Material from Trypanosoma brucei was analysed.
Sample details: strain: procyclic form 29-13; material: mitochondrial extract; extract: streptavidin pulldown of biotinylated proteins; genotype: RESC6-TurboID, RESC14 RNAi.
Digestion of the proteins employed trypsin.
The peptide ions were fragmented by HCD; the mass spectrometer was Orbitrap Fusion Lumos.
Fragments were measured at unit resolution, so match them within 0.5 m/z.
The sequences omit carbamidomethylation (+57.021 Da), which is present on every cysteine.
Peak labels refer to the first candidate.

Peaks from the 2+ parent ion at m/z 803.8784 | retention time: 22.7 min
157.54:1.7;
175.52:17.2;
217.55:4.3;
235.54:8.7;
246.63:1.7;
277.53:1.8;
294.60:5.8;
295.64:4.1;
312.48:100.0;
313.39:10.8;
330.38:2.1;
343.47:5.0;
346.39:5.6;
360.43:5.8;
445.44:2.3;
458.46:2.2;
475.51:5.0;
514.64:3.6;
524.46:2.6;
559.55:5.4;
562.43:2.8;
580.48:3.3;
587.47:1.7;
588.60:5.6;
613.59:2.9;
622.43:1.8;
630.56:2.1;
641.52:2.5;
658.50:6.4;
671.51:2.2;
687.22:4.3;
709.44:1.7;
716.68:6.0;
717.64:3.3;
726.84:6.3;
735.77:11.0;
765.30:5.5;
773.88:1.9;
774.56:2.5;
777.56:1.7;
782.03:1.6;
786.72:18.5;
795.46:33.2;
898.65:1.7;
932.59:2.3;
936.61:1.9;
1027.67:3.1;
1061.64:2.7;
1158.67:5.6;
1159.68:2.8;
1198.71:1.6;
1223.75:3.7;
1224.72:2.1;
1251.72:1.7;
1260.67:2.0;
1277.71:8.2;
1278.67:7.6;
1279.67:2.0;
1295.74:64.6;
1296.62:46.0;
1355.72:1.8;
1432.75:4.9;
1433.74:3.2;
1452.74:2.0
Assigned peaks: y1+ +R at 175.52; y2+ +H at 312.48; y4+ +PD at 524.46; y5+ +F at 671.51; y8+ +EAR at 1027.67; y8++ at 514.64; y11++ +ETD at 687.22; y12++ +P at 735.77; b2+ +HP at 235.54; b5+ +ETD at 580.48; b6+ +E at 709.44; b8+ +AR at 936.61; b11+ +FPD at 1295.74; b12+ +H at 1432.75; b2-H2O+ at 217.55; b3-H2O+ at 346.39; b5-H2O+ at 562.43; b11-H2O+ at 1277.71; b11+ 13C at 1296.62; b12+ 13C at 1433.74
Proposed sequence: HPETDEARFPDHR
ID confidence: 99%
Runners-up: -
Mods: none; Formula: C68H99N23O23; Precursor error: +8.6 ppm; Share of listed intensity explained: 60%; Cleavages seen: 8 of 12; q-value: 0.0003